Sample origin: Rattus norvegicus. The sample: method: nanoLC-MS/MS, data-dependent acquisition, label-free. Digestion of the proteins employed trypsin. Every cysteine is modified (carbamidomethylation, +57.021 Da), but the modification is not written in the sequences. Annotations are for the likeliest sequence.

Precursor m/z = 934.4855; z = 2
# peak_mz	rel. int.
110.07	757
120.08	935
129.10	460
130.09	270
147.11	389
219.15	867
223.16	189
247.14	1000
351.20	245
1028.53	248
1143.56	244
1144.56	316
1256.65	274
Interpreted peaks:
y1 +K	147.11
y3 +GF	351.20
y9	1028.53
y10 +D	1143.56
y11 +I	1256.65
b2 +VF	247.14
y1-H2O	129.10
y1-NH3	130.09
a2	219.15
immonium H	110.07
immonium F	120.08
y10 isotope	1144.56
Top candidate: VFVEHIDVLENSLGFK plus a sodium ion in place of a proton (+21.982 Da), site not determined
Confidence: 40%
Neutral mass: 1866.956 Da